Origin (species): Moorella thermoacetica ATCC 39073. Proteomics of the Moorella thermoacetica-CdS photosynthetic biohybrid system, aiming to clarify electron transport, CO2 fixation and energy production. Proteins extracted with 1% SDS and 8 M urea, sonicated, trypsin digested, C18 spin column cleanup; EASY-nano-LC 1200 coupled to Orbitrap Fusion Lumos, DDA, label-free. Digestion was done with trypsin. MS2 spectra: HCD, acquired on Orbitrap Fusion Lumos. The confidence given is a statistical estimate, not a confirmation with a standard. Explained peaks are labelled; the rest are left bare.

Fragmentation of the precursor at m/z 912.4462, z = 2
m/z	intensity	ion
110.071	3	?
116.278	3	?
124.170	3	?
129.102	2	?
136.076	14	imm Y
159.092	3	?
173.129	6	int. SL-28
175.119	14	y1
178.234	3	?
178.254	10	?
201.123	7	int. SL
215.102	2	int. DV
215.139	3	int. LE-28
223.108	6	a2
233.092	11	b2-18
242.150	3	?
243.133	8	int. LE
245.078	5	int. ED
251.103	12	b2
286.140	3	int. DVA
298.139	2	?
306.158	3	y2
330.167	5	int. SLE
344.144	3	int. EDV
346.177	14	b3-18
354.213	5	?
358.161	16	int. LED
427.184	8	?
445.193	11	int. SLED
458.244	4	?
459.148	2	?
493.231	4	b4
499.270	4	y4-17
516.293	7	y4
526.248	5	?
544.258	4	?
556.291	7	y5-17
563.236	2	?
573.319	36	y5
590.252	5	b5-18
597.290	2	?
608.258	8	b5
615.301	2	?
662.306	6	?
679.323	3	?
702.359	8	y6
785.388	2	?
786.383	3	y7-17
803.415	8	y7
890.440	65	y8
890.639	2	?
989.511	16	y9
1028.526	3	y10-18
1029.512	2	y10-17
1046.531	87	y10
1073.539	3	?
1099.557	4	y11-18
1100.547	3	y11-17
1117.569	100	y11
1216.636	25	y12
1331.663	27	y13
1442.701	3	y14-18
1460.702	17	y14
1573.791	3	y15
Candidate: YSLEDVAGVSTEGPLMR [99%]
Mods: none
Precursor mass error: +0.4 ppm
Taxon: Moorella thermoacetica